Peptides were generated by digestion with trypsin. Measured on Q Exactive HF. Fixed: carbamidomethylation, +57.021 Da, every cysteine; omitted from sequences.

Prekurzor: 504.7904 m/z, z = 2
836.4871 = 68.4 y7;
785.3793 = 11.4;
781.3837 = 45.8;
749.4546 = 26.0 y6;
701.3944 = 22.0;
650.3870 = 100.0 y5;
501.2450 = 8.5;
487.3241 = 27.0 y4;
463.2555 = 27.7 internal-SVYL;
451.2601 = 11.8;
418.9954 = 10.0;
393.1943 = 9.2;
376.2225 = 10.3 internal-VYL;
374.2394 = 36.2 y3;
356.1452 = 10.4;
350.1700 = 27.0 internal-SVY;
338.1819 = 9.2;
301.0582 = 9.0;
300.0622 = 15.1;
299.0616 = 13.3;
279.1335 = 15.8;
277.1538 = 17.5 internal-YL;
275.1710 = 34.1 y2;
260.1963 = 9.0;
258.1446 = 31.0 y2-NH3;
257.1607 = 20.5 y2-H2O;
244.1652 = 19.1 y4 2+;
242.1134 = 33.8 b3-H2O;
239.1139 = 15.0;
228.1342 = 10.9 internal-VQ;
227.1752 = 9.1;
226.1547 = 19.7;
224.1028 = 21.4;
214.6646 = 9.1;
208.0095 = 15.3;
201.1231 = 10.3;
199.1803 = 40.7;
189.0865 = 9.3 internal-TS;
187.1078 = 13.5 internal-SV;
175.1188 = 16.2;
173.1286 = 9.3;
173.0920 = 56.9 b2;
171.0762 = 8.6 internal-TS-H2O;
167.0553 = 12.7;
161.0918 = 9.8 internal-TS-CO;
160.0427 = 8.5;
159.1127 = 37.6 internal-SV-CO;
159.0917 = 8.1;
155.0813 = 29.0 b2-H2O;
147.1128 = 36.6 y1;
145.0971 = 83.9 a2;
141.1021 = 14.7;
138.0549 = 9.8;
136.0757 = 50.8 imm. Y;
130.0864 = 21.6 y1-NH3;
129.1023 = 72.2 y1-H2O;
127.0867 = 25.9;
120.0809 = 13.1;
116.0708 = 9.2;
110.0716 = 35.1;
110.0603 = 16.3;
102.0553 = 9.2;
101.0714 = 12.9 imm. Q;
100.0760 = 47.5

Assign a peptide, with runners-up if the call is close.
ATSVYLVQK
Probability: 0.99
Other candidates: none in contention

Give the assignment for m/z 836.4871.
You are looking at y7 at m/z 836.4871, which corresponds to the last 7 residues (SVYLVQK), charge 1+.

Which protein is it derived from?
DIS3-like exonuclease 2 (Dis3l2, Q8CI75), residues 429 to 437.